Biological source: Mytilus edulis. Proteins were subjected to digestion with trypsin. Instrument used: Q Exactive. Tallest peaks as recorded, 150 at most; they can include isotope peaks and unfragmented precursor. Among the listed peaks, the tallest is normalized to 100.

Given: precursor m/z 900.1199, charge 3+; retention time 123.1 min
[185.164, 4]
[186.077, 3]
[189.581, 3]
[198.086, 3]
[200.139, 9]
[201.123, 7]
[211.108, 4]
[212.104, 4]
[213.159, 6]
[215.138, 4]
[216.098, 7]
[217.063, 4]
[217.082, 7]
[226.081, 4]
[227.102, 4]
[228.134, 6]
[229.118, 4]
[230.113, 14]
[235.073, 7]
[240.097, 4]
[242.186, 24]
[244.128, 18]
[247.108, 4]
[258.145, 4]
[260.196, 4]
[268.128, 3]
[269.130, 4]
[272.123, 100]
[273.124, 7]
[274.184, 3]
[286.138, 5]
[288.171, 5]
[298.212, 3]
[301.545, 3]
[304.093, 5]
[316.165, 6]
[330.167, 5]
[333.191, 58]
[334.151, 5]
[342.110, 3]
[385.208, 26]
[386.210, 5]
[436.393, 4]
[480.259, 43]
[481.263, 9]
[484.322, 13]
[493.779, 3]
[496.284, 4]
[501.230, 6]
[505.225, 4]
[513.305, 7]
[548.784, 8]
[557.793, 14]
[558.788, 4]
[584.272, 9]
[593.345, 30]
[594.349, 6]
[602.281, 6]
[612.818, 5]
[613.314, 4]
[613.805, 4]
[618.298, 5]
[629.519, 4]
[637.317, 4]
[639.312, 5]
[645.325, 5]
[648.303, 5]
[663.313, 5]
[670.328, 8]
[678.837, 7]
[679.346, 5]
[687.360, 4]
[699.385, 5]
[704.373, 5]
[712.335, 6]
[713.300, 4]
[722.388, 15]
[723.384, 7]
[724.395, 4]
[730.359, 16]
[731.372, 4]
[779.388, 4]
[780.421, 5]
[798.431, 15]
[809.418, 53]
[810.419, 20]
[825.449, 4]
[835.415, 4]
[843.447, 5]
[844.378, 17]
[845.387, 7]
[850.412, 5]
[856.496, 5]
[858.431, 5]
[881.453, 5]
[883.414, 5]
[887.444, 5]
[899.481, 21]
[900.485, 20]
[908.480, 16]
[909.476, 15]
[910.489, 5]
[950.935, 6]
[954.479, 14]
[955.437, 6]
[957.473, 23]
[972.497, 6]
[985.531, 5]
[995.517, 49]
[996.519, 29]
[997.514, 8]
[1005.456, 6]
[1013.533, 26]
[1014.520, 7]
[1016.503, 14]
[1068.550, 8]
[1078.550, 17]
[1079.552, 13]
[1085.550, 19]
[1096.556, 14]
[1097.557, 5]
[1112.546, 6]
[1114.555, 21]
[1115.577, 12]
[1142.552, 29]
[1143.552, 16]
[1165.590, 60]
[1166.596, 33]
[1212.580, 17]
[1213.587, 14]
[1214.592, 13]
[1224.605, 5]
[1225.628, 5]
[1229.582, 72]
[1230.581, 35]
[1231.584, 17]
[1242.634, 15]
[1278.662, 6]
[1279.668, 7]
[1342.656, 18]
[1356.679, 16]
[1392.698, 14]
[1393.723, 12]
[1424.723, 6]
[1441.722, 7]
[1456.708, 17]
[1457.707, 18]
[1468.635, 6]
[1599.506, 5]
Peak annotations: 333.191 y2 +WK, 480.259 y3 +F, 593.345 y4 +L, 722.388 y5 +E, 809.418 y6 +S, 908.480 y7 +V, 995.517 y8 +S, 1142.552 y9 +M(ox), 1229.582 y10 +S, 1342.656 y11 +L, 1456.708 y12 +N, 272.123 b3 +DGV, 385.208 b4 +L, 513.305 b5 +K, 798.431 b8 +PST, 1013.533 b10 +TN, 1114.555 b11 +T, 557.793 b11^2, 1242.634 b12 +Q, 1356.679 b13 +N, 678.837 b13^2, 316.165 y2-NH3, 704.373 y5-H2O, 1078.550 y9-CH4SO, 1165.590 y10-CH4SO, 1212.580 y10-NH3, 1278.662 y11-CH4SO, 663.313 y11-NH3^2, 496.284 b5-NH3, 780.421 b8-H2O, 881.453 b9-H2O, 1096.556 b11-H2O, 548.784 b11-H2O^2, 1224.605 b12-H2O, 612.818 b12-H2O^2, 670.328 b13-NH3^2, 244.128 a3, 985.531 a10, 185.164 int VL-CO, 198.086 int TN-H2O, 200.139 int NL-CO, 201.123 int LS, 212.104 int TQ-H2O, 213.159 int VL, 216.098 int TN, 217.063 int SM(ox)-H2O, 217.082 int SE, 228.134 int NL, 230.113 int TQ, 235.073 int SM(ox), 242.186 int LK, 268.128 int PST-H2O, 286.138 int PST, 330.167 int SEL, 334.151 int FW, 501.230 int PSTTN, 602.281 int PSTTNT, 273.124 b3 isotope, 386.210 b4 isotope, 481.263 y3 isotope, 594.349 y4 isotope, 613.314 b12-H2O^2 isotope, 810.419 y6 isotope, 909.476 y7 isotope, 996.519 y8 isotope, 997.514 y8 2nd isotope, 1079.552 y9-CH4SO isotope, 1097.557 b11-H2O isotope, 1143.552 y9 isotope, 1166.596 y10-CH4SO isotope, 1213.587 y10-NH3 isotope, 1214.592 y10-NH3 2nd isotope, 1230.581 y10 isotope, 1231.584 y10 2nd isotope, 1279.668 y11-CH4SO isotope, 1457.707 y12 isotope
Proposed peptide: DGVLKPSTTNTQNLSM(ox)SVSELFWK
Confidence: firm
Mods: oxidation on M16
Chemical formula: C118H188N30O40S
Theoretical neutral mass: 2697.3320 Da
Precursor mass error: +2.2 ppm
Bond coverage: 17 of 23
Protein: Dynamin-like GTPase OPA1, mitochondrial (MEDL_40727, A0A8S3TBF0)
Protein's organism: Mytilus edulis
Precursor neutral mass: 2697.338 Da
Order not fixed by the main ion series: D1-V3, P6-T8, T9-N10, W23-K24